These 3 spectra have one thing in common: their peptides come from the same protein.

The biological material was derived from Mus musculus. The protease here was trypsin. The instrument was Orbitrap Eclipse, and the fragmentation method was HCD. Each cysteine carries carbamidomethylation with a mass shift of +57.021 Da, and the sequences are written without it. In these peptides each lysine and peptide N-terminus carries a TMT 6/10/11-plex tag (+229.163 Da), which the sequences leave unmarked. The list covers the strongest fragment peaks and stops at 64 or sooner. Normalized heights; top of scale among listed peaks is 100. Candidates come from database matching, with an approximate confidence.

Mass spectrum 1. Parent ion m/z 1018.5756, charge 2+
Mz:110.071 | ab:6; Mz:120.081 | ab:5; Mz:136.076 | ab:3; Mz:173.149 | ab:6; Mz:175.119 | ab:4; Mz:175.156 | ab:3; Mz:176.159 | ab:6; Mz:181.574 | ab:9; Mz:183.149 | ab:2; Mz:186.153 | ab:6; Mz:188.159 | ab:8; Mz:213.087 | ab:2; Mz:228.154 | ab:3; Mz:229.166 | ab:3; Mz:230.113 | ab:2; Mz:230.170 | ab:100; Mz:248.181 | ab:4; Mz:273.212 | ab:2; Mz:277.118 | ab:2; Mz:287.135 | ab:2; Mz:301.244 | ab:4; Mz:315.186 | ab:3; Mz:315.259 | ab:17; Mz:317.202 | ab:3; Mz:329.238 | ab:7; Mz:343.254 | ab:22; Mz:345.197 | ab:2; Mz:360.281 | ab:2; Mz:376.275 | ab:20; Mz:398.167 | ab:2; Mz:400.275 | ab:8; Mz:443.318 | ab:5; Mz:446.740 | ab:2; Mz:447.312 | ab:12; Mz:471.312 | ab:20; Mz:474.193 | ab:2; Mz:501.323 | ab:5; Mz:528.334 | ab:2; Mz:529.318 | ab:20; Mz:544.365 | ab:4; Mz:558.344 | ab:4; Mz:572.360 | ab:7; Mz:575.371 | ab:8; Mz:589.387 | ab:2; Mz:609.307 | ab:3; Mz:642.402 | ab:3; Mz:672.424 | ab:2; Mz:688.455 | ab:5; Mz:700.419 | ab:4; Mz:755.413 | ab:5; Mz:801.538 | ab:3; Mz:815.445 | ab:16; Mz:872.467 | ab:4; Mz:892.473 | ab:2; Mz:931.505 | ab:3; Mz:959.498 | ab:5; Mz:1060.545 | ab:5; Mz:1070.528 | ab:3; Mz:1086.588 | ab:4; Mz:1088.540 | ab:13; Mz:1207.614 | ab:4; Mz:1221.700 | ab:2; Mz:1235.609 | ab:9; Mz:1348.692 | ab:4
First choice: LQTQDGSEFLLQAK (99%)
Peak annotations: 230.170 tag ion | 343.254 b1 | 471.312 b2 | 376.275 y1 | 315.259 a1 | 815.445 b5 | 1088.540 b8 | 447.312 y2 | 1235.609 b9 | 575.371 y3 | 572.360 b3 | 120.081 immonium F | 443.318 a2 | 688.455 y4 | 959.498 b7 | 1060.545 a8 | 700.419 b4 | 1348.692 b10 | 1207.614 a9 | 558.344 y3-NH3 | 544.365 a3 | 872.467 b6 | 931.505 a7 | 1070.528 b8-H2O | 801.538 y5 | 672.424 a4 | 230.113 internal QT | 277.118 internal EF | 1221.700 y9

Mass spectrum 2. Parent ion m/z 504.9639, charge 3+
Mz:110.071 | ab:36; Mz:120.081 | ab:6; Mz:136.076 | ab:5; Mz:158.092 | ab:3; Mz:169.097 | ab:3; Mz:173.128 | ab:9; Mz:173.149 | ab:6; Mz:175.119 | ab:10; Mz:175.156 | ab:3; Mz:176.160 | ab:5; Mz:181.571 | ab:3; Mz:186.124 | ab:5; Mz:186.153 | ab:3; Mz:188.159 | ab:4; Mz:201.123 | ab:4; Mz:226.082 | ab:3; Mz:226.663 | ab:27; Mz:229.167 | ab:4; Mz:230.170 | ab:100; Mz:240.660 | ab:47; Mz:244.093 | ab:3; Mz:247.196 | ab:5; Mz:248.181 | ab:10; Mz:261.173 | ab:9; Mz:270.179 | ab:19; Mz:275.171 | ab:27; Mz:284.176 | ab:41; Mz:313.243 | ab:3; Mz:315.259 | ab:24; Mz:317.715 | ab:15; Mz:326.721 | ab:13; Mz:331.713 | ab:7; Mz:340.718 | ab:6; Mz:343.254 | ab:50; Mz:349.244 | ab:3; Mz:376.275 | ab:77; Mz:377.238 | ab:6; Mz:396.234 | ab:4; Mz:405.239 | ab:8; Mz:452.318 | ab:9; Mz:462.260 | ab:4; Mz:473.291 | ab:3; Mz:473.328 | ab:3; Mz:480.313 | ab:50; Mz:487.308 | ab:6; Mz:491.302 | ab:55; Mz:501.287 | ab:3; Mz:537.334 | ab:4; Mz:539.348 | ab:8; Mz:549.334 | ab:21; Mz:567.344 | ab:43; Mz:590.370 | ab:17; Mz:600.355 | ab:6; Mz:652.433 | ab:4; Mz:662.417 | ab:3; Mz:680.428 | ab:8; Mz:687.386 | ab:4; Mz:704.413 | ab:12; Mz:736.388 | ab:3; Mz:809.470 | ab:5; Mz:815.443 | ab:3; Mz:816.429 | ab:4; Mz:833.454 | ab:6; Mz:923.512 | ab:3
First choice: IHSLENVDK (99%)
Peak annotations: 230.170 tag ion | 376.275 y1 | 491.302 y2 | 343.254 b1 | 480.313 b2 | 240.660 b2²⁺ | 567.344 b3 | 284.176 b3²⁺ | 110.071 immonium H | 275.171 b3-H2O²⁺ | 315.259 a1 | 549.334 b3-H2O | 590.370 y3 | 704.413 y4 | 173.128 internal SL-CO | 452.318 a2 | 405.239 b5²⁺ | 539.348 a3 | 680.428 b4 | 331.713 b4-H2O²⁺ | 340.718 b4²⁺ | 833.454 y5 | 809.470 b5 | 816.429 y5-NH3 | 652.433 a4 | 687.386 y4-NH3 | 462.260 b6²⁺ | 396.234 b5-H2O²⁺ | 201.123 internal SL | 923.512 b6 | 662.417 b4-H2O | 815.443 y5-H2O | 473.291 y2-H2O | 226.082 internal EN-H2O | 244.093 internal EN

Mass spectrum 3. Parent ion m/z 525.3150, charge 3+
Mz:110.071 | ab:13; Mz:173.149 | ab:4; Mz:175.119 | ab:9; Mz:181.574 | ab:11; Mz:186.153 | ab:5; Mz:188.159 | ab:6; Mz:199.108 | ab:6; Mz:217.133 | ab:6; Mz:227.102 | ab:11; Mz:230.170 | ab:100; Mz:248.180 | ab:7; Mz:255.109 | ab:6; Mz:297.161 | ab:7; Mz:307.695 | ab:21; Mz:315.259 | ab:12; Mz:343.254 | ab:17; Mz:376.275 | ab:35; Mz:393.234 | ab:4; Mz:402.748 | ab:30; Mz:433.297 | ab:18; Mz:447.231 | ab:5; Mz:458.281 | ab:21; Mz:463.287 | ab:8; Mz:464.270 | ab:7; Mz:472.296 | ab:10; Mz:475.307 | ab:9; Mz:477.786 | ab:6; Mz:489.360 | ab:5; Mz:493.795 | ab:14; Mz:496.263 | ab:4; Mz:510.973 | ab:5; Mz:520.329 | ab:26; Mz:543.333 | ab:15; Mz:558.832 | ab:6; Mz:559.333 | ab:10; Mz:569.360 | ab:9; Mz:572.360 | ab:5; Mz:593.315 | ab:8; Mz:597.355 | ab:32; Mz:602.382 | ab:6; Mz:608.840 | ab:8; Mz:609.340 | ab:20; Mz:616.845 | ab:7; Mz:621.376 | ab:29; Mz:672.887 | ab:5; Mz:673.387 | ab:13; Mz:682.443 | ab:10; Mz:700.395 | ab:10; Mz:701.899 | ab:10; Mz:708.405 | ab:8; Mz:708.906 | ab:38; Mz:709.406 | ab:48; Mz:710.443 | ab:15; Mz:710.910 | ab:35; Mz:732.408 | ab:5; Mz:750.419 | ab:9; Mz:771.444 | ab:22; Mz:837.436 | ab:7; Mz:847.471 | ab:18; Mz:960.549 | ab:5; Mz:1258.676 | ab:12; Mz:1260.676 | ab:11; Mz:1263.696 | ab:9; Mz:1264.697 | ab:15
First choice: IDRLPETSGK (99%)
Peak annotations: 230.170 tag ion | 376.275 y1 | 597.355 b3-NH3 | 621.376 y4 | 520.329 y3 | 307.695 b3²⁺ | 458.281 b2 | 847.471 y6 | 433.297 y2 | 343.254 b1 | 710.443 b4-NH3 | 315.259 a1 | 750.419 y5 | 558.832 y8²⁺ | 732.408 y5-H2O | 960.549 y7

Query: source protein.
Spectrin beta chain (Sptbn4, Q8VIE5).